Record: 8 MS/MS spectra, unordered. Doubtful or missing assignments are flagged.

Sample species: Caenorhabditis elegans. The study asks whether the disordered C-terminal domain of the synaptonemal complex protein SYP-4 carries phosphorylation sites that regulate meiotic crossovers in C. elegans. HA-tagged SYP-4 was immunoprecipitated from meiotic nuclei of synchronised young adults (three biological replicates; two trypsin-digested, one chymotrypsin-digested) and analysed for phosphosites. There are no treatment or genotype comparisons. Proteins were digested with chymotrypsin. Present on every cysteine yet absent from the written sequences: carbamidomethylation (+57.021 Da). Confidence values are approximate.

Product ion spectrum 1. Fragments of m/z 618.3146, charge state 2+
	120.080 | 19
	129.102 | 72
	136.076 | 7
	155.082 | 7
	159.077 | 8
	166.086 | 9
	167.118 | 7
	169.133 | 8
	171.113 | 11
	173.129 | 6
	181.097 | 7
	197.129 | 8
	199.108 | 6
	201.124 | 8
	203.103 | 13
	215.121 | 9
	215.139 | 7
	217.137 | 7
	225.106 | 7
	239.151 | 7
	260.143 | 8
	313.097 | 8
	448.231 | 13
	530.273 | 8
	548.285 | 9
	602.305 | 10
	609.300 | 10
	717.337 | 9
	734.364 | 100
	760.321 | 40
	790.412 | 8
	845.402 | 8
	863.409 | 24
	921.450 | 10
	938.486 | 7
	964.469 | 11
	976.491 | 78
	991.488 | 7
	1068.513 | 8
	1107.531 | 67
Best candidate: KMLEPRFEW
Probability: 0.95
Calculated monoisotopic mass: 1234.6169 Da | Bond coverage: 4 of 8 | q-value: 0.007 | From protein: Nucleolar protein 14 (nol-14, Q9N3Q9)
What each peak is: Imm-F at 120.080 | b2 at 260.143 | int. EPRF at 530.273 | y5-17 at 717.337 | y5 at 734.364 | y6-18 at 845.402 | y6 at 863.409 | y7 at 976.491 | y8 at 1107.531

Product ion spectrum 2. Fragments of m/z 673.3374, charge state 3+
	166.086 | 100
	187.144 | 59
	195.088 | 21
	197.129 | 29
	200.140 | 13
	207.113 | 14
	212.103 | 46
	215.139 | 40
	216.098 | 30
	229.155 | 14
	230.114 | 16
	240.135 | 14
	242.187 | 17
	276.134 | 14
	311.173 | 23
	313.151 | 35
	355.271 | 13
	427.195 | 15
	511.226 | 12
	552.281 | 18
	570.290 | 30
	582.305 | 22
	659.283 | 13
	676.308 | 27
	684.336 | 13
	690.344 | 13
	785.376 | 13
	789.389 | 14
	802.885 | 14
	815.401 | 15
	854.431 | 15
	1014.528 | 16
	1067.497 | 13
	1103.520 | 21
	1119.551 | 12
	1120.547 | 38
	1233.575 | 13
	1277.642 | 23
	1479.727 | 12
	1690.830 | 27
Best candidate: unknown

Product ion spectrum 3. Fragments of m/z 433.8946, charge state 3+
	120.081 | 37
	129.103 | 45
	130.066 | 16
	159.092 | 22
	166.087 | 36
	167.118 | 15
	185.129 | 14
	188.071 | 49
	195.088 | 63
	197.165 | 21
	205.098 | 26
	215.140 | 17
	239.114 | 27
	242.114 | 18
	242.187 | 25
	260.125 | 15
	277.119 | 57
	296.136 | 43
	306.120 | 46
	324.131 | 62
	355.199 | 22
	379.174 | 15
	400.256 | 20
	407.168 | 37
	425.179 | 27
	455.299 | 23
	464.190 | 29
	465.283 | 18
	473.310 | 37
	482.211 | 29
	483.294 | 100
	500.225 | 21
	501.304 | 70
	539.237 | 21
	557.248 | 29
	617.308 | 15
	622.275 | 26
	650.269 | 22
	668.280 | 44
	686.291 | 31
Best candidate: none found

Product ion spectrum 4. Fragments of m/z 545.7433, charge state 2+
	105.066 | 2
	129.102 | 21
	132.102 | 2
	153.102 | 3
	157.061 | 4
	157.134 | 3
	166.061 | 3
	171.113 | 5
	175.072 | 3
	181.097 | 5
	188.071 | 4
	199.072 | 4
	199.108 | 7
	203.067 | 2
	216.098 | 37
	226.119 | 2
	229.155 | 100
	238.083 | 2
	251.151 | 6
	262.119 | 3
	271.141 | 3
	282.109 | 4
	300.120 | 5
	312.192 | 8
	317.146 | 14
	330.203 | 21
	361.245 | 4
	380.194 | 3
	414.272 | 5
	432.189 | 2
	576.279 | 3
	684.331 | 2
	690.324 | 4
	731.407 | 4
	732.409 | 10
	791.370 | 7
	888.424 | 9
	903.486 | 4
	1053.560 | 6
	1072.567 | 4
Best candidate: SDPTNKGEGW
Probability: 0.90
Calculated monoisotopic mass: 1089.4727 Da | Bond coverage: 5 of 9 | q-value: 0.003
What each peak is: a2 at 175.072 | b2 at 203.067 | y2 at 262.119 | b3-18 at 282.109 | b3 at 300.120 | y5 at 576.279 | y6 at 690.324 | y7 at 791.370 | y8 at 888.424

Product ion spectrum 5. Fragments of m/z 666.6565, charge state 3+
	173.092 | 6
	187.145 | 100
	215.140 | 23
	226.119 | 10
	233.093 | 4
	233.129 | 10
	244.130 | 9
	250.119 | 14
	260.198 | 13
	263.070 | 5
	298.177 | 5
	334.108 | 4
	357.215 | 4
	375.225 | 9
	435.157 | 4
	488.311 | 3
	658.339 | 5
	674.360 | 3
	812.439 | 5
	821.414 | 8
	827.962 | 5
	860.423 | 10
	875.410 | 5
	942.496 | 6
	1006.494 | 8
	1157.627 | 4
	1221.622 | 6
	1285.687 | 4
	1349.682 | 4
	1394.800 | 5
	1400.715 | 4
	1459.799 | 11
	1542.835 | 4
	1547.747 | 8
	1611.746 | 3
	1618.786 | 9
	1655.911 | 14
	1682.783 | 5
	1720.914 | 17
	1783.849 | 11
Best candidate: none found

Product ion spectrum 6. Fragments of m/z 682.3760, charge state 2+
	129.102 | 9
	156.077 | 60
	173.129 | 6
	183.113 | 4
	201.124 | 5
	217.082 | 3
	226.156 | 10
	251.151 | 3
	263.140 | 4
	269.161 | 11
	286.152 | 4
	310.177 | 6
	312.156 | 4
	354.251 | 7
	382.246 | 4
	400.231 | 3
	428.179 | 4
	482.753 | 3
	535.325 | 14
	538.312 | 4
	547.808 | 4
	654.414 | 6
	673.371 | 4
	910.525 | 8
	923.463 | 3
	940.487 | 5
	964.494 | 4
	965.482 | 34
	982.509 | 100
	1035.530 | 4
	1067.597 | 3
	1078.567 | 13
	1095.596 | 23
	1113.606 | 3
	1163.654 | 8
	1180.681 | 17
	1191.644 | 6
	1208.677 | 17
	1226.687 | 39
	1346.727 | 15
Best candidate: unidentified

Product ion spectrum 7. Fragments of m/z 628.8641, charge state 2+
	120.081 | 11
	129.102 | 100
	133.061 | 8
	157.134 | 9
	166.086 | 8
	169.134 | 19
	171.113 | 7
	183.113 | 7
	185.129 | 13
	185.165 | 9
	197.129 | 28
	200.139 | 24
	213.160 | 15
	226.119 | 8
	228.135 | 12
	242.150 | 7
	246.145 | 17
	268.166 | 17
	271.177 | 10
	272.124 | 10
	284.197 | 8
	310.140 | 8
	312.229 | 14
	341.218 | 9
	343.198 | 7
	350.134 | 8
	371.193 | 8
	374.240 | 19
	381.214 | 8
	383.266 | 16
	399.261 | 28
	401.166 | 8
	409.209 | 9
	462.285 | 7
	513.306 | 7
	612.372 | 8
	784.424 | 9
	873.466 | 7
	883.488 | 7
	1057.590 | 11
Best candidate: AKALEGVDVKNL
Probability: 0.98
Calculated monoisotopic mass: 1255.7136 Da | Bond coverage: 7 of 11 | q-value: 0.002 | From protein: Large ribosomal subunit protein P1 (rplp-1, P91913)
What each peak is: b2-17 at 183.113 | b2 at 200.139 | y2-18 at 228.135 | y2 at 246.145 | b3 at 271.177 | int. GVD at 272.124 | int. DVK at 343.198 | int. ALEG at 371.193 | y3 at 374.240 | int. EGVD at 401.166 | b5 at 513.306 | b8 at 784.424 | y8 at 873.466 | b9 at 883.488 | y10 at 1057.590

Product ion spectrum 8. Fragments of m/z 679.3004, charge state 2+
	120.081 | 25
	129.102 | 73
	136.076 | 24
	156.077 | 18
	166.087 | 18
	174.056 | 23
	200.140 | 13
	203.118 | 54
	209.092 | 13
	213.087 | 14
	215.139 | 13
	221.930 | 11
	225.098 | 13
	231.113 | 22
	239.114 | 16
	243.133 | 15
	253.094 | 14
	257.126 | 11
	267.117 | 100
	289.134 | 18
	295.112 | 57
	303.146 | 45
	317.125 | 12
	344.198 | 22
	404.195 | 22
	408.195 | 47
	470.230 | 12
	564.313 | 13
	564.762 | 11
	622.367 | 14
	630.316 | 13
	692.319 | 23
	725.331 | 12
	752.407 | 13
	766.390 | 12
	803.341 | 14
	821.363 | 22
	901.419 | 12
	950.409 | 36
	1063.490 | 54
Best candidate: M(ox)FLEECKTHF
Probability: 0.99
Calculated monoisotopic mass: 1356.5842 Da | Bond coverage: 7 of 9 | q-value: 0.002 | From protein: J domain-containing protein (dnj-23, Q22751)
What each peak is: Imm-F at 120.081 | y1 at 166.087 | int. LE-28 at 215.139 | b2-64 at 231.113 | int. TH at 239.114 | int. LE at 243.133 | a2 at 267.117 | int. CK at 289.134 | b2 at 295.112 | y2 at 303.146 | b3-64 at 344.198 | y3 at 404.195 | b3 at 408.195 | y5 at 692.319 | y6 at 821.363 | y7 at 950.409 | y8 at 1063.490